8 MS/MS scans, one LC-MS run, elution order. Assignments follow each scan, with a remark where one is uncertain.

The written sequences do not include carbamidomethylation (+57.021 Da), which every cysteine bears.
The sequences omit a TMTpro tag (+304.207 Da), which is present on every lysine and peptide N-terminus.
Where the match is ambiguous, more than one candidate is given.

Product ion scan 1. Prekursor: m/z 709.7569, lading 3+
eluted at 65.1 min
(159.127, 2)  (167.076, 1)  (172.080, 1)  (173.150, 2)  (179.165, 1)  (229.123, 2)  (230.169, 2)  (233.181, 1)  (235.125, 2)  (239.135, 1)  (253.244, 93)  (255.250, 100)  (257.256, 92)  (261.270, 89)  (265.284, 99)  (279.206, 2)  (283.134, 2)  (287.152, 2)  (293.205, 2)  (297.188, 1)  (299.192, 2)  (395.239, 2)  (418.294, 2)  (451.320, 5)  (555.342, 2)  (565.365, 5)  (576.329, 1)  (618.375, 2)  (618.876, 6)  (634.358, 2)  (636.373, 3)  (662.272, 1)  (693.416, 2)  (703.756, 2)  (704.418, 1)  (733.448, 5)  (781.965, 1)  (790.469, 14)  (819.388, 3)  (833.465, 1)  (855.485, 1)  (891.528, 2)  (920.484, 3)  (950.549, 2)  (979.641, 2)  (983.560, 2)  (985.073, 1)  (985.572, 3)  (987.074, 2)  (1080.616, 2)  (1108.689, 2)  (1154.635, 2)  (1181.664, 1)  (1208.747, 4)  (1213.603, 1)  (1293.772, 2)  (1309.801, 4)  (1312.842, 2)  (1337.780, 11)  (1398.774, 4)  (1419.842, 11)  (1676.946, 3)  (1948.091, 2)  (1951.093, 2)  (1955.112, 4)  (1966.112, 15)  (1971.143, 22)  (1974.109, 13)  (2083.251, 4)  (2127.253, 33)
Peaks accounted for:
ion	m/z
precursor	2127.253
y(4)	790.469
b(6)	1337.780
b(5)++	618.876
y(1)	451.320
y(2)	565.365
a(6)	1309.801
b(9)	1676.946
y(3)	693.416
precursor-H2O+++	703.756
b(4)	1108.689
b(3)	979.641
y(5)	891.528
b(1)	418.294
b(8)++	781.965
y(9)++	855.485
Putative peptide: LKEEQTPQNK
Confidence: 90%
Close rivals: -
Mods: only the fixed ones; Peptide ends: one end was not made by the enzyme; Residues whose order the peaks leave open: K2-E3

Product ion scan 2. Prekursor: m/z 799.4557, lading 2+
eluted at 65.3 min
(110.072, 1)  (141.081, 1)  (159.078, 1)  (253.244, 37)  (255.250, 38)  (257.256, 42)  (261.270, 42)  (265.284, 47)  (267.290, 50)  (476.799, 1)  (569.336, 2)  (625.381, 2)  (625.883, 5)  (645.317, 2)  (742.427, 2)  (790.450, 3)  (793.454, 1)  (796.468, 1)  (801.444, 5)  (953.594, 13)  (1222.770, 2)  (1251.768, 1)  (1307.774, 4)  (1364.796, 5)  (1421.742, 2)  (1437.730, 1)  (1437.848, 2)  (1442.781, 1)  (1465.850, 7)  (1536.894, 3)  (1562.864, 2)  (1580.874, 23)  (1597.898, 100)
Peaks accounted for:
ion	m/z
precursor	1597.898
b(3)	953.594
b(9)	1465.850
b(6)++	625.883
b(8)	1364.796
b(7)	1307.774
precursor-H2O++	790.450
b(5)++	569.336
a(9)	1437.848
y(7)	645.317
Putative peptide: TKDPSLGGTN
Confidence: 90%
Close rivals: -
Mods: only the fixed ones; From protein: Speckle targeted PIP5K1A-regulated poly(A) polymerase (Tut1, G3I070); Peptide ends: one end was not made by the enzyme; Residues whose order the peaks leave open: T1-D3, P4-S5

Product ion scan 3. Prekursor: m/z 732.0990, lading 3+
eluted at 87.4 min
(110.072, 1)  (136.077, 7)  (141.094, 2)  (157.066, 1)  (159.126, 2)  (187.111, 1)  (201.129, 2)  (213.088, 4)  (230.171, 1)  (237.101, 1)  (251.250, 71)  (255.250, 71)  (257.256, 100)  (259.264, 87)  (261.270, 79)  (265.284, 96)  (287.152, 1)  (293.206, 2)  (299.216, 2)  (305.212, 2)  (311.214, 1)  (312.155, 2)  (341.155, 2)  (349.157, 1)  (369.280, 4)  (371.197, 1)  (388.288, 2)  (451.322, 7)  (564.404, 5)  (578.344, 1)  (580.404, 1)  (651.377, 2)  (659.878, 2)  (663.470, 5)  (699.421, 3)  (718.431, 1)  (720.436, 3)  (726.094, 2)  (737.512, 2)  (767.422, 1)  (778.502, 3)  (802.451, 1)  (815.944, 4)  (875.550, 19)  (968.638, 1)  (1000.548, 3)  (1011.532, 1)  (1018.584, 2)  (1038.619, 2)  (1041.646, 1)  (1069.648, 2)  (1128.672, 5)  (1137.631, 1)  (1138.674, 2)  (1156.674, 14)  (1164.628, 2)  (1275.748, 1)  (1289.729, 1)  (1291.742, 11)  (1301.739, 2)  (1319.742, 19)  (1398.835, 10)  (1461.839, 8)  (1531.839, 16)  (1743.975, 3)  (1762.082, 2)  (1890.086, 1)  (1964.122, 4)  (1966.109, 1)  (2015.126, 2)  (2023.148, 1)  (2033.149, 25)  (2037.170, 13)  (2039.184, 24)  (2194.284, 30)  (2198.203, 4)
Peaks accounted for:
ion	m/z
precursor	2194.284
b(7)	1319.742
y(5)	875.550
b(9)	1531.839
b(6)	1156.674
a(7)	1291.742
Imm-Y	136.077
y(1)	451.322
y(2)	564.404
y(3)	663.470
b(10)++	815.944
b(11)	1743.975
y(4)	778.502
intact tag	305.212
b(7)-H2O++	651.377
b(5)	1069.648
b(7)-H2O	1301.739
precursor-H2O+++	726.094
b(1)	737.512
b(6)-H2O	1138.674
y(6)	1038.619
a(5)	1041.646
Putative peptide: KSSGTSYPDVLK
Confidence: 90%
Close rivals: -
Mods: only the fixed ones; From protein: Serine protease 1 (PRSS1, P00760); Peptide ends: one end was not made by the enzyme; Residues whose order the peaks leave open: S2-T5

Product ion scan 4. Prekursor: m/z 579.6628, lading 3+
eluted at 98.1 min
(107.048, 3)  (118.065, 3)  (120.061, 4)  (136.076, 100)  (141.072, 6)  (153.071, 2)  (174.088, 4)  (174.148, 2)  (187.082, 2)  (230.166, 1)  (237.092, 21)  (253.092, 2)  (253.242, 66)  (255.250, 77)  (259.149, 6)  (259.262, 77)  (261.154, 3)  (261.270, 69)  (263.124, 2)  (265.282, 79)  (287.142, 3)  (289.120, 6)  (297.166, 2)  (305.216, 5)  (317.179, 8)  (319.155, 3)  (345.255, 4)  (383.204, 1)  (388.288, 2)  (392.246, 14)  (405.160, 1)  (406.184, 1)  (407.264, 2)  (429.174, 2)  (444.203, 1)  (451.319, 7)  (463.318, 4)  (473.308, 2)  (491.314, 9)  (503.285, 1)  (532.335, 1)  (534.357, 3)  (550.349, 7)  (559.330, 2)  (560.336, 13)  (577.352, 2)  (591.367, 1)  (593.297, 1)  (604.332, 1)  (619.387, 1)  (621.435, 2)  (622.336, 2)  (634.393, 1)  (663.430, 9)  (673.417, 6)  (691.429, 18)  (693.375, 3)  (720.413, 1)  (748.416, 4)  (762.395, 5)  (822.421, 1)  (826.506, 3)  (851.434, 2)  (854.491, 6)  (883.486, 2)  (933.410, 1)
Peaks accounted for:
ion	m/z
Imm-Y	136.076
b(4)	691.429
b(1)	392.246
b(3)-H2O	560.336
a(4)	663.430
b(2)	491.314
y(1)	451.319
a(3)	550.349
b(4)-H2O	673.417
b(5)	854.491
intact tag	305.216
a(2)	463.318
y(5)	883.486
b(2)-H2O	473.308
y(4)	720.413
Putative peptide: SVSLYYT[Dehydrated]GEK
Confidence: 50%
Close rivals: SVSLYYTGE[Dehydrated]K, probability 20%; something else, probability 30%
Localization is not certain.

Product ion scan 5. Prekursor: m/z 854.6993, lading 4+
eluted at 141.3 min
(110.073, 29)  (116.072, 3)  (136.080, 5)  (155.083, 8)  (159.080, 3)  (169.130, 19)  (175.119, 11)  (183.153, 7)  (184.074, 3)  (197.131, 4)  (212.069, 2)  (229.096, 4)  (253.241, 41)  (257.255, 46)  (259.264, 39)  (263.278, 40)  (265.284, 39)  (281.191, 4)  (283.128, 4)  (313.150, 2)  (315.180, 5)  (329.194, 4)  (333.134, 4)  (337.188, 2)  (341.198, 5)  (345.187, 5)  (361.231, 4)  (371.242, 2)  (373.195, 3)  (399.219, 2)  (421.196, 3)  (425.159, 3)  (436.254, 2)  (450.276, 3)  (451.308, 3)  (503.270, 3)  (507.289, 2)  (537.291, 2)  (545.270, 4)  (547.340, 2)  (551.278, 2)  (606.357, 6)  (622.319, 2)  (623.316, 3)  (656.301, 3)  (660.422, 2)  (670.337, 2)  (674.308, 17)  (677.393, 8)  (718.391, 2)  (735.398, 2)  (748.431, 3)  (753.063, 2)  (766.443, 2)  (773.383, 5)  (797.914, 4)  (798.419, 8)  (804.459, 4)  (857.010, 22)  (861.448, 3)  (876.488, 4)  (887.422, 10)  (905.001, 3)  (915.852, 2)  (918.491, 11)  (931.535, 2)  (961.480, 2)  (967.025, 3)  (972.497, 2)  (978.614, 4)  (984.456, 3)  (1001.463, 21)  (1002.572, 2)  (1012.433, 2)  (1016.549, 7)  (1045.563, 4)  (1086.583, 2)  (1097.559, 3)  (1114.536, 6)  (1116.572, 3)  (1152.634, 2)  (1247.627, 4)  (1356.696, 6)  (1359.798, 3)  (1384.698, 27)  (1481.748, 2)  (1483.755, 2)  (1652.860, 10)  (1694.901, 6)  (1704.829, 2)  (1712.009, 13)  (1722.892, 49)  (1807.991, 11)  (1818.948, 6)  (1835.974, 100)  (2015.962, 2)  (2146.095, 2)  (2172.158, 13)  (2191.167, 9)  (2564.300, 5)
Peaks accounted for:
ion	m/z
Imm-H	110.073
y(9)	1001.463
y(6)	674.308
y(1)	175.119
y(8)	887.422
b(4)	677.393
y(20)-NH3++	1016.549
y(10)	1114.536
b(3)	606.357
y(16)	1694.901
y(7)	773.383
y(5)	545.270
y(3)	329.194
b(5)	748.431
b(15)++	861.448
y(6)-H2O	656.301
y(30)-H2O++	1481.748
b(15)-NH3	1704.829
b(2)	507.289
b(1)	436.254
y(22)+++	753.063
Putative peptide: MAVAAQ[Ammonia-loss]EGNAHP[Oxidation]LGALPVGTLINNVESEPGR
Confidence: 25%
Close rivals: MAVAAQ[Ammonia-loss]EGNAHPLGALP[Oxidation]VGTLINNVESEPGR, probability 15%; something else, probability 60%
Localization is not certain.

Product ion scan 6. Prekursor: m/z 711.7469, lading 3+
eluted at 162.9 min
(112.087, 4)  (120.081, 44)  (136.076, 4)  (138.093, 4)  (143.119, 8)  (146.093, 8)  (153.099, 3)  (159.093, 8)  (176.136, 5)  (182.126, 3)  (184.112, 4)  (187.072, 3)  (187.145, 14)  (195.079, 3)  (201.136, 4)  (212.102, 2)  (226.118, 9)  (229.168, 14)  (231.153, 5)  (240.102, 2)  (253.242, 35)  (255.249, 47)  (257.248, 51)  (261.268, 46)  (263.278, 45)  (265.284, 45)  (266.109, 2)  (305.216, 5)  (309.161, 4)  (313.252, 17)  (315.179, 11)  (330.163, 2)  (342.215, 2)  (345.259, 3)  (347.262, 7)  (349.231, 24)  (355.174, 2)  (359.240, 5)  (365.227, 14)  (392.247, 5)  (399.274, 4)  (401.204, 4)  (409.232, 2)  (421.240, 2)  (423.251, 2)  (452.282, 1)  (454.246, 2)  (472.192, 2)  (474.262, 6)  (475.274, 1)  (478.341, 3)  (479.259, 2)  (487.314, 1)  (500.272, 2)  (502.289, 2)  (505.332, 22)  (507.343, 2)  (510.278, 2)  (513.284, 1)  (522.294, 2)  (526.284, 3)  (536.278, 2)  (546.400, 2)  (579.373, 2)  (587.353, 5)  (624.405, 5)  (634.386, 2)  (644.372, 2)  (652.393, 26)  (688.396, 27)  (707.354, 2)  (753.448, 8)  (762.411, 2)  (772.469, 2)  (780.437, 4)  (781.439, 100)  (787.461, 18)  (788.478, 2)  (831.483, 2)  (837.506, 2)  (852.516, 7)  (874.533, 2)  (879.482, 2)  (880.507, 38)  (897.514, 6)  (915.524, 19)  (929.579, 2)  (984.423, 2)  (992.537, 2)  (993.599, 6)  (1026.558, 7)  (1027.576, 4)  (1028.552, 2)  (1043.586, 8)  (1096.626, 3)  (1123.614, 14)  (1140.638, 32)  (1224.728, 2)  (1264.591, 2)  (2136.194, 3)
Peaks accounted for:
ion	m/z
b(4)	781.439
Imm-F	120.081
b(5)	880.507
y(10)	1140.638
y(6)	688.396
b(3)	652.393
b(2)	505.332
y(8)	915.524
y(7)	787.461
y(10)-NH3	1123.614
internal PQ	226.118
y(9)	1043.586
a(4)	753.448
a(5)	852.516
y(9)-NH3	1026.558
y(8)-H2O	897.514
y(4)	474.262
b(6)	993.599
b(1)	392.247
a(3)	624.405
intact tag	305.216
y(5)	587.353
y(3)	359.240
internal TIDA	401.204
Imm-R-NH3	112.087
internal DA	187.072
y(9)++	522.294
y(3)-NH3	342.215
b(3)-H2O	634.386
internal TID	330.163
b(2)-H2O	487.314
y(9)-H2O++	513.284
Putative peptide: SLFEVLPQQVTIDAIR
Confidence: 99%
Close rivals: -
Mods: only the fixed ones; Peptide ends: one end was not made by the enzyme; Residues whose order the peaks leave open: A14-R16

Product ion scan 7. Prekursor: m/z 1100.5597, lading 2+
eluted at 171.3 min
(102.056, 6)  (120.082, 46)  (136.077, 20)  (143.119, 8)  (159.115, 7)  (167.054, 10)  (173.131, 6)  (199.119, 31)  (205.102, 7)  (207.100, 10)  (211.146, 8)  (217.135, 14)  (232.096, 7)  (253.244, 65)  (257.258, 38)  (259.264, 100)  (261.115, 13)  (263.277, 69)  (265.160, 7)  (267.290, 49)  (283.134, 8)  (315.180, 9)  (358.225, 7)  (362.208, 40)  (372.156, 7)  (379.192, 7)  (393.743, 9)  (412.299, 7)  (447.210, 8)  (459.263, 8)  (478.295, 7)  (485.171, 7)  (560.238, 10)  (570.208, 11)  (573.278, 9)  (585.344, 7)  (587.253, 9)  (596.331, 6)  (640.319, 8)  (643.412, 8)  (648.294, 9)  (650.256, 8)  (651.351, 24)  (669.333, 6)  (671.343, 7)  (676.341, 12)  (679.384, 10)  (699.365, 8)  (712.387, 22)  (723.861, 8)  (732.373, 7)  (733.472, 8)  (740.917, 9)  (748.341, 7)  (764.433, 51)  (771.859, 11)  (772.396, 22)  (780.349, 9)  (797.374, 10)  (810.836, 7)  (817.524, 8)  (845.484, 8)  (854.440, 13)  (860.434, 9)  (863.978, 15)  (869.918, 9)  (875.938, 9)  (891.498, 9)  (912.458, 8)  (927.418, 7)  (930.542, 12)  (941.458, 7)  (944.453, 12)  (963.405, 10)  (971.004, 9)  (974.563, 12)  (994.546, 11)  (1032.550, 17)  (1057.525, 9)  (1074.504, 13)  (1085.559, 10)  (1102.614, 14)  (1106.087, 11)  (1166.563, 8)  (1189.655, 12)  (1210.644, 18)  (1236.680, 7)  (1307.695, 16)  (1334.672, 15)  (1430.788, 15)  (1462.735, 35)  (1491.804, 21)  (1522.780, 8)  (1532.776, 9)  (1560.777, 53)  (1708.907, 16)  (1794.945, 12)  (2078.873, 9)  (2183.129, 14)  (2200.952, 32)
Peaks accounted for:
ion	m/z
b(11)	1560.777
b(4)	764.433
Imm-F	120.082
y(3)	362.208
b(3)	651.351
b(6)	974.563
b(8)	1189.655
y(13)-NH3	1532.776
y(5)	640.319
Imm-E	102.056
Putative peptide: CSVLPLSQNQEFMPFV
Confidence: 45%
Close rivals: something else, probability 55%

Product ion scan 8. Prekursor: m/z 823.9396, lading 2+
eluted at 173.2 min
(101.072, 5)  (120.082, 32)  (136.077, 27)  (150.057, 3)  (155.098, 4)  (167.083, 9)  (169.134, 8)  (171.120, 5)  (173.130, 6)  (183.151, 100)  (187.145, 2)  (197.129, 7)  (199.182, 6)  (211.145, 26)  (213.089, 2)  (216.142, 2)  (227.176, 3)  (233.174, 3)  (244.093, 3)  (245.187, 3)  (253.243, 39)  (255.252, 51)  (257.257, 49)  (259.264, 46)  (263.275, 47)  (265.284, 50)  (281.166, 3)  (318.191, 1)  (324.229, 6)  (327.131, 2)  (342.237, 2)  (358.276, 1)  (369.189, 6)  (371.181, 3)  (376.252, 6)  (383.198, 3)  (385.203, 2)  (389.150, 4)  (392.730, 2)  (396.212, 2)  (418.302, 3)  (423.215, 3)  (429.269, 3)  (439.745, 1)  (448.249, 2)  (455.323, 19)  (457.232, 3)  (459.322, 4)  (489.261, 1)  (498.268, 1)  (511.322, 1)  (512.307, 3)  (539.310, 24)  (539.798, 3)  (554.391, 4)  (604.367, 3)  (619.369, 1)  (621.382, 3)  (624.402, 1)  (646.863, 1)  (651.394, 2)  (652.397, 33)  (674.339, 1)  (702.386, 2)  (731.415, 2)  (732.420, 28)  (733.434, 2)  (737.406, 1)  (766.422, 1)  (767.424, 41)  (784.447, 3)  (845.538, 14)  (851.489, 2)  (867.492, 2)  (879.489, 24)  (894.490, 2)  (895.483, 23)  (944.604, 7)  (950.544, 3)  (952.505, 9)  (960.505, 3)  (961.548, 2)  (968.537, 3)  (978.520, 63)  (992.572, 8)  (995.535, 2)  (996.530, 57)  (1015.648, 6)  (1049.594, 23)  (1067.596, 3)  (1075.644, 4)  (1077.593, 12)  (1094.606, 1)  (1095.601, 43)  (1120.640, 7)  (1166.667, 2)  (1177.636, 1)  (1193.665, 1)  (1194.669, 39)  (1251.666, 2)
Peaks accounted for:
ion	m/z
Imm-F	120.082
b(4)	732.420
Imm-Y	136.077
b(5)	879.489
b(7)	1049.594
b(6)	992.572
b(8)	1120.640
Imm-Q	101.072
b(3)	604.367
b(1)	418.302
a(5)	851.489
y(3)	396.212
b(9)	1251.666
Putative peptide: IADQFLGAMYTL
Confidence: 65%
Close rivals: something else, probability 35%

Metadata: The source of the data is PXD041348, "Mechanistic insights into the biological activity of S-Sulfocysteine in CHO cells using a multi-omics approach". Species of origin: Cricetulus griseus. Proteins were subjected to digestion with trypsin. Acquired on timsTOF Pro.